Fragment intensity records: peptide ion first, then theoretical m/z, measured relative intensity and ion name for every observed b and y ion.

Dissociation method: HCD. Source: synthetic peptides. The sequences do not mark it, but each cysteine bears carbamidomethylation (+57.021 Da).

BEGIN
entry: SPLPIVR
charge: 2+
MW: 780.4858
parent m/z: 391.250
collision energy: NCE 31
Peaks
694.461;2.2% y6, 607.381;0.1% b6, 597.408;25.3% y5, 484.324;100.0% y4, 395.229;0.3% b4,
387.271;5.3% y3, 347.734;5.3% y6²⁺, 299.208;3.2% y5²⁺, 298.176;8.9% b3, 274.187;2.3% y2,
242.666;15.2% y4²⁺, 185.092;34.9% b2, 175.119;7.9% y1
END

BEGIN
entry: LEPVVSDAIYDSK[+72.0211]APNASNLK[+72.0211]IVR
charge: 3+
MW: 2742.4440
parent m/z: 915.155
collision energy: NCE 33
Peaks
1819.955;0.9% y15, 1656.891;1.6% y14, 1541.865;1.8% y13, 1454.833;1.9% y12, 1254.716;20.7% y11,
1202.594;1.3% b11, 1183.679;100.0% y10, 1086.627;13.7% y9, 972.584;17.5% y8, 924.504;8.2% b9,
910.481;0.7% y15²⁺, 901.547;18.7% y7, 814.515;8.1% y6, 811.420;6.8% b8, 740.383;0.9% b7,
700.472;4.5% y5, 627.862;3.8% y11²⁺, 592.343;22.1% y10²⁺, 587.388;8.6% y4, 538.324;2.8% b5,
439.255;3.1% b4, 387.271;5.7% y3, 340.187;2.4% b3, 274.187;5.3% y2, 243.134;8.1% b2,
175.119;10.6% y1
END

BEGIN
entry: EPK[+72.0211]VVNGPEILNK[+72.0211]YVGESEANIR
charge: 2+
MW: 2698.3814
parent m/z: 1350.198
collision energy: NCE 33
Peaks
1903.976;17.0% y16, 1564.797;27.5% y13, 1451.713;28.1% y12, 1337.670;19.7% y11, 1137.553;39.9% y10,
974.490;44.4% y9, 875.422;100.0% y8, 689.358;35.9% y6, 625.356;14.8% b5, 602.326;10.3% y5,
526.287;19.0% b4, 473.283;23.4% y4, 427.219;61.1% b3, 402.246;8.1% y3, 288.203;6.9% y2,
175.119;38.1% y1
END

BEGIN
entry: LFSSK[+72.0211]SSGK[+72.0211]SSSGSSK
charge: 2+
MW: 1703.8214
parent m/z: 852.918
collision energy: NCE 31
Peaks
1591.745;2.2% y15, 1471.691;0.3% b14, 1444.676;32.0% y14, 1384.659;2.2% b13, 1357.644;20.1% y13,
1270.612;18.3% y12, 1153.573;2.0% b10, 1070.496;100.0% y11, 1066.542;0.8% b9, 983.464;55.4% y10,
896.432;33.7% y9, 866.425;2.8% b8, 839.411;10.9% y8, 809.404;1.9% b7, 796.376;11.7% y15²⁺,
692.833;3.3% b13²⁺, 679.326;6.7% y13²⁺, 639.294;34.6% y7, 635.810;3.3% y12²⁺, 635.340;5.2% b5,
552.262;20.7% y6, 492.236;1.1% y10²⁺, 465.230;16.9% y5, 435.224;3.5% b4, 378.198;22.4% y4,
348.192;23.4% b3, 321.177;8.9% y3, 261.160;47.5% b2, 234.145;7.2% y2, 147.113;10.6% y1
END

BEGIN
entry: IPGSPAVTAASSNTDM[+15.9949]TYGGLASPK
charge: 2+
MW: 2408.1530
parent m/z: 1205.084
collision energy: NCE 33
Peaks
1787.812;48.0% y18, 1686.764;29.1% y17, 1615.727;48.5% y16, 1544.690;43.3% y15, 1457.658;34.3% y14,
1040.508;25.7% y10, 1027.989;22.5% y21²⁺, 893.473;43.3% y9, 792.425;32.8% y8, 629.362;53.3% y7,
622.356;47.4% b7, 523.287;39.1% b6, 402.235;48.9% y4, 355.198;59.2% b4, 331.198;74.6% y3,
268.166;71.0% b3, 244.166;100.0% y2, 147.113;18.4% y1
END

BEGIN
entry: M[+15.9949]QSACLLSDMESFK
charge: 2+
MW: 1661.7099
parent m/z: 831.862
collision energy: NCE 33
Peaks
1229.554;21.7% y10, 1069.523;49.3% y9, 956.439;90.5% y8, 843.355;100.0% y7, 756.323;36.9% y6,
641.296;63.7% y5, 510.256;33.5% y4, 434.170;8.1% b4, 381.213;66.5% y3, 363.133;41.5% b3,
294.181;41.0% y2, 276.101;99.6% b2, 147.113;63.6% y1
END

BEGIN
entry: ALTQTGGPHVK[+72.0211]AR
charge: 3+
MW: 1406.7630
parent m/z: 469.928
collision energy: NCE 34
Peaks
1122.601;1.8% y10, 994.543;84.6% y9, 893.495;59.8% y8, 836.474;22.9% y7, 779.452;34.7% y6,
682.399;28.9% y5, 617.333;13.9% b12²⁺, 612.328;28.2% y11²⁺, 581.814;5.8% b11²⁺, 561.804;8.9% y10²⁺,
545.341;69.8% y4, 497.775;100.0% y9²⁺, 447.251;56.0% y8²⁺, 446.272;64.4% y3, 418.741;26.1% y7²⁺,
390.230;33.3% y6²⁺, 341.703;22.0% y5²⁺, 286.176;5.1% b3, 273.174;1.4% y4²⁺, 246.156;17.3% y2,
185.128;41.6% b2, 175.119;19.5% y1
END

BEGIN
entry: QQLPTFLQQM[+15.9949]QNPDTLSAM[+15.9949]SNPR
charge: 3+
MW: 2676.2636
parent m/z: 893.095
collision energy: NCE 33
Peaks
1593.700;2.6% y14, 1446.664;5.7% y13, 1318.606;17.9% y12, 1204.563;100.0% y11, 1107.510;13.0% y10,
1084.579;5.8% b9, 992.483;26.8% y9, 956.520;6.1% b8, 891.435;18.1% y8, 828.461;26.8% b7,
778.351;65.5% y7, 715.377;26.4% b6, 691.319;21.2% y6, 620.282;15.5% y5, 602.785;12.7% y11²⁺,
568.309;5.6% b5, 473.247;16.9% y4, 386.215;8.0% y3, 370.208;40.4% b3, 272.172;26.3% y2,
257.124;43.4% b2, 175.119;31.0% y1
END

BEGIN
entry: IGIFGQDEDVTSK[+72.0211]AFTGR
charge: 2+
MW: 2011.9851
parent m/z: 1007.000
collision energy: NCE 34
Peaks
1729.803;21.5% y15, 1582.734;78.9% y14, 1525.713;18.0% y13, 1397.654;77.7% y12, 1282.627;56.3% y11,
1153.585;54.4% y10, 1038.558;51.1% y9, 975.442;5.9% b9, 939.489;100.0% y8, 865.405;2.9% y15²⁺,
838.442;47.5% y7, 751.410;20.2% y6, 731.372;4.7% b7, 616.345;2.5% b6, 551.294;43.1% y5,
480.257;38.4% y4, 431.265;4.7% b4, 333.188;34.1% y3, 284.197;40.4% b3, 232.140;20.9% y2,
175.119;14.3% y1, 171.113;20.0% b2
END